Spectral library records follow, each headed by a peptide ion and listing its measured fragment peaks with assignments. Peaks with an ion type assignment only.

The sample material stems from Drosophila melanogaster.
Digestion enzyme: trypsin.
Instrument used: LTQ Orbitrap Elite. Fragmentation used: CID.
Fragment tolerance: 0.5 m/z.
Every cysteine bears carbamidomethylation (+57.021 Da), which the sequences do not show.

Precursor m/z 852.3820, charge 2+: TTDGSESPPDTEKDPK
244.1 139 y2
462.4 34 b5
487.5 45 y4
599.4 39 y5-NH3
694.1 281 y13++
717.6 141 y6
751.7 141 y14++
775.6 125 b8
793.0 160 y15-H2O++
929.7 90 y8
1026.6 470 y9
1027.7 247 y9 13C
1095.5 56 y10-H2O
1113.7 291 y10
1242.6 79 y11
1243.7 40 y11 13C
1442.7 73 b14-H2O
1443.8 88 b14-NH3
1460.7 999 b14
1461.7 831 b14 13C
Estimated probability: 99%

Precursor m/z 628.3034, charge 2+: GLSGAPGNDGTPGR
329.4 198 y3
358.3 104 a5
368.4 117 b5-H2O
386.4 128 b5
430.4 23 y4
435.9 353 y9++
469.4 24 y5-H2O
543.3 83 y12++
773.5 48 y8
852.6 52 y9-H2O
870.6 999 y9
871.6 199 y9 13C
909.5 42 b11-H2O
927.6 104 b11
928.6 32 b11 13C
941.6 26 y10
Estimated probability: 99%

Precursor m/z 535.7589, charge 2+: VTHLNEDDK
173.3 20 a2
262.2 197 y2
320.4 68 b3-H2O
338.4 76 b3
377.3 39 y3
426.9 102 y7-H2O++
435.9 999 y7++
451.5 31 b4
486.2 186 y8++
506.4 56 y4
620.3 277 y5
621.3 55 y5 13C
733.5 279 y6
734.5 61 y6 13C
792.6 33 b7-NH3
809.5 213 b7
810.5 75 b7 13C
870.6 80 y7
924.6 38 b8
925.6 19 b8 13C
Estimated probability: 99%

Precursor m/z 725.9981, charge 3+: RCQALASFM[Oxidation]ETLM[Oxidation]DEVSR
262.3 173 y2
361.4 121 y3
445.4 92 b3
490.3 204 y4
516.4 159 b4
541.6 209 b9++
548.6 129 y9++
605.4 570 y5
606.6 171 y5 13C
622.0 75 y10++
629.4 366 b5
647.6 473 b11-H2O++
656.6 330 b11++
700.5 227 b6
752.6 999 y6
753.4 333 y6 13C
769.6 139 b7-H2O
786.4 250 b13++
787.6 368 b7
865.6 370 y7
934.4 390 b8
935.6 195 b8 13C
948.6 174 y8-H2O
958.0 261 b16++
966.6 191 y8
1081.6 121 b9
1095.6 160 y9
1242.7 108 y10
Estimated probability: 99%

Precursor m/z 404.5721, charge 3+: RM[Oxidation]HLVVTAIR
175.2 68 y1
276.3 255 a2
277.7 930 b4++
288.4 91 y2
327.4 670 b5++
359.4 999 y3
441.3 751 b3
460.4 540 y4
554.4 343 b4
653.5 119 b5
658.6 158 y6
Estimated probability: 98%